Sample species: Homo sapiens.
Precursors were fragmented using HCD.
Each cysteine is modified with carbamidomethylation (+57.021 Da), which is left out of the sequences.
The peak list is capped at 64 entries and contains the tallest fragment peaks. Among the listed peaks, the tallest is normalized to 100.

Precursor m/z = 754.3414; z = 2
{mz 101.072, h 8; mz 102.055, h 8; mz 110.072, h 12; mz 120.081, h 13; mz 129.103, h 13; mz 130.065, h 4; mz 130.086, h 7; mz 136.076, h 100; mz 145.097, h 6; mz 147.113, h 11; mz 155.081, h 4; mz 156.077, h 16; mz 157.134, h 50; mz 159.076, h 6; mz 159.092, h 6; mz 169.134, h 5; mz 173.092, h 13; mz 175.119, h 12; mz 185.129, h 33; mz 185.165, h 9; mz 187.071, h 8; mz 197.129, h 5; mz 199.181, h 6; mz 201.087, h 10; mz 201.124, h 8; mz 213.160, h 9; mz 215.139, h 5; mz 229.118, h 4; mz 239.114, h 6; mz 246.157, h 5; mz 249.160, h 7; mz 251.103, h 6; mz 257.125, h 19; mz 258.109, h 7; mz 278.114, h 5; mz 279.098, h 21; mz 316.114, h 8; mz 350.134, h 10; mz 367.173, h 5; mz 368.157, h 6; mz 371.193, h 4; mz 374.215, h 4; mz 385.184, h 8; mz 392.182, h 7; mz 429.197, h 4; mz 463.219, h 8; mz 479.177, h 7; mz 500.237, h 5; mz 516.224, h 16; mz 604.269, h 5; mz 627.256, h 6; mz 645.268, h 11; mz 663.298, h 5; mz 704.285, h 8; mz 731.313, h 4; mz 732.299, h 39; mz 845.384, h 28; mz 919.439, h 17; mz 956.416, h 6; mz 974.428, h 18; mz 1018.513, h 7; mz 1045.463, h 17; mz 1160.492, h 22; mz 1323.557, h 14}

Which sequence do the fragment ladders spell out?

The neutral mass of the precursor (m/z 754.3414, 2+) is 1506.668 Da.

y-ion ladder, read starting at the C-terminus, from H2O plus a proton (19.018):
y1 156.077: +137.059 = H
y2 257.125: +101.048 = T
y3 385.184: +128.059 = Q
y4 516.224: +131.040 = M
y5 645.268: +129.044 = a mass that would fit E
y6 732.299: +87.031 = S
y7 845.384: +113.085 = L/I
y8 974.428: +129.044 = E
y9 1045.463: +71.035 = A
y10 1160.492: +115.029 = D
y11 1323.557: +163.065 = Y
Delta (MH+ - last y): 184.12 = perhaps A + L/I (order unknown)

b series | from N-terminus | start H+ (1.007):
b2 185.129: +184.122 = perhaps A + L/I (order unknown)
b4 463.219: +278.090 = perhaps D + Y, or F + M, or M + M(+15.99) (order unknown)
b6 663.298: +200.079 = perhaps A + E (order unknown)

These singly charged ions give only part of the sequence: {184.122}YDAELS{129.044}MQTH. Any L could be I.

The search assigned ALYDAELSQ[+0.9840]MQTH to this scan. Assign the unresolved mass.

The gap of 184.122 is AL, calculated 184.121.
The gap of 129.044 is Q[+0.9840], calculated 129.043.
Total: 1506.666 Da calculated, 1506.668 Da from the precursor.

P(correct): 99%
Fragment matches: 101.07 is Imm-Q, 102.06 is Imm-E, 110.07 is Imm-H, 136.08 is Imm-Y, 156.08 is y1, 157.13 is a2, 159.08 is DA-CO internal, 173.09 is AE-CO internal, 185.13 is b2, 187.07 is DA internal, 201.09 is AE internal, 201.12 is LS internal, 239.11 is y2-H2O, 251.10 is YD-CO internal, 257.13 is y2, 279.10 is YD internal, 316.11 is DAE internal, 350.13 is YDA internal, 367.17 is y3-H2O, 368.16 is y3-NH3, 385.18 is y3, 392.18 is LYD internal, 429.20 is DAEL internal, 463.22 is b4, 479.18 is YDAE internal, 516.22 is y4, 627.26 is y5-H2O, 645.27 is y5, 663.30 is b6, 732.30 is y6, 845.38 is y7, 956.42 is y8-H2O, 974.43 is y8, 1045.46 is y9, 1160.49 is y10, 1323.56 is y11